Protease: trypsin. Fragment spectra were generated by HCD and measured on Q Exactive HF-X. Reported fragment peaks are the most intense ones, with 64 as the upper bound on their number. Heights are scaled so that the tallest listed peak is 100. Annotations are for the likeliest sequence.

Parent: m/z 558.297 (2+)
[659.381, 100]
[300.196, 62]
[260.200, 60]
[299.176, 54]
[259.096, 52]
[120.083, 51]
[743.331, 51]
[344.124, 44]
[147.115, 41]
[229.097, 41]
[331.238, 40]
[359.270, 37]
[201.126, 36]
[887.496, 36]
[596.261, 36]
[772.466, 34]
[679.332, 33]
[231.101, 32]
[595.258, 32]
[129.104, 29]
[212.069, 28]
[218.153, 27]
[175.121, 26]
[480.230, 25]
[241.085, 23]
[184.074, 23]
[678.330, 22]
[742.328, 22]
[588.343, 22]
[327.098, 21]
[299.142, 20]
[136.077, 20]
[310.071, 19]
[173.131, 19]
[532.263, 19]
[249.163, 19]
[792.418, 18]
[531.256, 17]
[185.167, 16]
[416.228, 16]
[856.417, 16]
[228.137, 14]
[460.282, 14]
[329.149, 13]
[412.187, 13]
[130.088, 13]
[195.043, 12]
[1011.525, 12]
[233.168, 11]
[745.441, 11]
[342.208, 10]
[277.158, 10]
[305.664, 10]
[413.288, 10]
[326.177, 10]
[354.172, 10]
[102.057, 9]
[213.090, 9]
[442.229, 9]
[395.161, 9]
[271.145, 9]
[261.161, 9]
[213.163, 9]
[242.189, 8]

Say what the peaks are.
147.115  y1 +K
218.153  y2 +A
331.238  y3 +I
460.282  y4 +E
588.343  y5 +Q
659.381  y6 +A
772.466  y7 +I
887.496  y8 +D
229.097  b2 +NN
344.124  b3 +D
129.104  y1-H2O
130.088  y1-NH3
201.126  y2-NH3
212.069  b2-NH3
327.098  b3-NH3
329.149  internal-AQE
102.057  imm(E)

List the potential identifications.
NNDIAQEIAK (very strong, 99%)

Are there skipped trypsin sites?
The peptide contains none.

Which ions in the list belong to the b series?
b2 and b3.